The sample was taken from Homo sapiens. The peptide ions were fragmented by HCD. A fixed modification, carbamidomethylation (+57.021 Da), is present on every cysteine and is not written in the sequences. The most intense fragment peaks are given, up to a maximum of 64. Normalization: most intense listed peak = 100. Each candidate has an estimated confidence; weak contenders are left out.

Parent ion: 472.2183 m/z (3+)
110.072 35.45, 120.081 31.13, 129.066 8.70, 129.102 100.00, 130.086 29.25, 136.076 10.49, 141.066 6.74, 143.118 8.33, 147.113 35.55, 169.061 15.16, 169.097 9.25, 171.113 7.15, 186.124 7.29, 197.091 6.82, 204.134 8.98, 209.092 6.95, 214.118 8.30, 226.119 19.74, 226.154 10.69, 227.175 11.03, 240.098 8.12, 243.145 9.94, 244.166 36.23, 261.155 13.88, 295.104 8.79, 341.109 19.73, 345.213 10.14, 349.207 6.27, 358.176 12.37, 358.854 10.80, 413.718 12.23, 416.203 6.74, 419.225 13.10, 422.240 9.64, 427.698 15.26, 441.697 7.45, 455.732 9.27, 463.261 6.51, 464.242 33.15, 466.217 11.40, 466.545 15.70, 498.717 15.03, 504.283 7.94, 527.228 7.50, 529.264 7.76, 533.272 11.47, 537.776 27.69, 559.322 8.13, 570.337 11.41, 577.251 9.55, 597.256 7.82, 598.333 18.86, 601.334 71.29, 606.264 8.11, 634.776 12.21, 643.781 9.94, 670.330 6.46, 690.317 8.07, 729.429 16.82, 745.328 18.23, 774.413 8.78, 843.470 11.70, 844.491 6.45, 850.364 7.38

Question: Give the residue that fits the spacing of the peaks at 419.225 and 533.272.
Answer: Here the gap is 114.047, a match for asparagine (N) with its residue mass of 114.043.

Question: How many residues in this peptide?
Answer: Number of residues: 14.

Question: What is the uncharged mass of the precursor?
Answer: Taking the proton mass 1.00728 off the m/z and then multiplying by 3 gives 1413.633 Da.

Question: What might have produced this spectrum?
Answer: {"(-17.03)-QGGDFTRHNGTGGK": 0.99}

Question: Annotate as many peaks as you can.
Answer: immonium H (110.072); immonium F (120.081); y1-H2O (129.102); y1-NH3 (130.086); a2 (141.066); y1 (147.113); b2 (169.061); y2-H2O (186.124); y2 (204.134); y3-H2O (243.145); y3 (261.155); b4 (341.109); y8^2 (413.718); y12^3 (416.203); y5 (419.225); b8^2 (441.697); y9-NH3^2 (455.732); y9^2 (464.242); p-H2O^3 (466.217); p-NH3^3 (466.545); b9^2 (498.717); b10^2 (527.228); y10-NH3^2 (529.264); y6 (533.272); y10^2 (537.776); b12-H2O^2 (597.256); b12^2 (606.264); b13^2 (634.776); y7 (670.330); b7 (745.328)